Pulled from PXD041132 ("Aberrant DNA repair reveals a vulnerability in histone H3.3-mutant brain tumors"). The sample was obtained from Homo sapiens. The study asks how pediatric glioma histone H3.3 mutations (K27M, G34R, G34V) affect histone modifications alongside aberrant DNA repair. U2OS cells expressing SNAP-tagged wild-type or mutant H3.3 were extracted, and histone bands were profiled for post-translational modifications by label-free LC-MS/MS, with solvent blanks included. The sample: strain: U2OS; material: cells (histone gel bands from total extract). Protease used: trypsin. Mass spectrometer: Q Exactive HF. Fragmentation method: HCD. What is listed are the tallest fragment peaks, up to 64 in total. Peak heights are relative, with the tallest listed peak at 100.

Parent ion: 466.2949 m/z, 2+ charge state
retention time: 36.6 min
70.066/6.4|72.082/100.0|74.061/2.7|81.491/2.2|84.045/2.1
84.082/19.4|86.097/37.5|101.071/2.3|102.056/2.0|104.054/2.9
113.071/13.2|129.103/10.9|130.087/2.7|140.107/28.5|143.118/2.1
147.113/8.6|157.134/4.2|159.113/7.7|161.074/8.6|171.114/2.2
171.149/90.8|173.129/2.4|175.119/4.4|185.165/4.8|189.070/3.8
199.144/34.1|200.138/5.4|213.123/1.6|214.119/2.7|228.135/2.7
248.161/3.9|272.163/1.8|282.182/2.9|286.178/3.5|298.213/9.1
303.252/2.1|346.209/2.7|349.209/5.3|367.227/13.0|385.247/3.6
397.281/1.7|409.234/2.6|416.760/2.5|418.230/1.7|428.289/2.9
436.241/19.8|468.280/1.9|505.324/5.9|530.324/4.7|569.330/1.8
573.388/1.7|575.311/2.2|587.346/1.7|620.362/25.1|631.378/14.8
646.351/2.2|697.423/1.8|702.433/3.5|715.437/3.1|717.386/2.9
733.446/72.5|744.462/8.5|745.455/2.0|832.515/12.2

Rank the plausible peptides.
VVLK[Propionyl]STTK - fairly confident

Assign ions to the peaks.
72.082	imm. V
74.061	imm. T
84.082	imm. K-NH3
86.097	imm. L/I
129.103	y1-H2O
130.087	y1-NH3
147.113	y1
171.149	a2
199.144	b2
248.161	y2
272.163	int. K[Propionyl]S
298.213	int. LK[Propionyl]
349.209	y3
367.227	y6 2+
385.247	int. LK[Propionyl]S
397.281	int. VLK[Propionyl]
416.760	y7 2+
418.230	y4-H2O
436.241	y4
620.362	y5
715.437	y6-H2O
733.446	y6
832.515	y7

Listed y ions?
y1, y2, y3, y4, y5, y6 and y7.